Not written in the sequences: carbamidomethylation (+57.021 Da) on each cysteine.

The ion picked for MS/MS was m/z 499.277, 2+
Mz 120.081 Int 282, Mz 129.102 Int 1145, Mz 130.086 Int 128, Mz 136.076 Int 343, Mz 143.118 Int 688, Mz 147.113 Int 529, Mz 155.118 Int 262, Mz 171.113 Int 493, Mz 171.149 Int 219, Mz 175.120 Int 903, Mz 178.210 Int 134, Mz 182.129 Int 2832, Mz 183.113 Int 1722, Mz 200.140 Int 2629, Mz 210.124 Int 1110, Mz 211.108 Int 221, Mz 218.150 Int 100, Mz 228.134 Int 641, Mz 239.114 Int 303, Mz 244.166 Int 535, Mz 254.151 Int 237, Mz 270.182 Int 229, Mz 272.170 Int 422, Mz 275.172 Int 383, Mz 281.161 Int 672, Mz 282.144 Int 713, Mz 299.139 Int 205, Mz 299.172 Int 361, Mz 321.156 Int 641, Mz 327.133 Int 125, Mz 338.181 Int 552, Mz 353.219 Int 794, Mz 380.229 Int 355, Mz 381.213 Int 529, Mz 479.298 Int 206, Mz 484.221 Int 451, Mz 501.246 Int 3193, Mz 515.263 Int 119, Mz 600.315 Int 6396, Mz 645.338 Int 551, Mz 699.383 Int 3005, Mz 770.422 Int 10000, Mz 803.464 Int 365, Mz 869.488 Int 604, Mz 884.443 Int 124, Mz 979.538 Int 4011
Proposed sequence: QVAVVYYR
How sure: secure, 99%
Could also be: none in contention
Modified residues: none
Theoretical neutral mass: 996.5393 Da
Explained intensity: 70%
Protein's organism: Trichoplusia ni
Precursor neutral mass: 996.539 Da
Peak assignments: 136.076 (imm. Y); 143.118 (int. VA-CO); 171.113 (int. VA); 175.120 (y1); 200.140 (a2); 210.124 (b2-H2O); 211.108 (b2-NH3); 228.134 (b2); 270.182 (int. VAV); 281.161 (b3-H2O); 282.144 (b3-NH3); 299.139 (int. YY-CO); 299.172 (b3); 321.156 (y2-NH3); 327.133 (int. YY); 338.181 (y2); 380.229 (b4-H2O); 381.213 (b4-NH3); 479.298 (b5-H2O); 484.221 (y3-NH3); 501.246 (y3); 600.315 (y4); 699.383 (y5); 770.422 (y6); 869.488 (y7)

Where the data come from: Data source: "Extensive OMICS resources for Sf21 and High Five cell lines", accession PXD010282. Species in the dataset: Spodoptera frugiperda and Trichoplusia ni. Conditions of this sample: strain: High Five; material: cells; extract: tryptic peptides, high pH reversed-phase prefractionated; method: MaxQuant Andromeda peak list, HCD FTMS. The protease used was trypsin. Where isotope peaks gave a fragment's charge, it was converted to its singly charged m/z.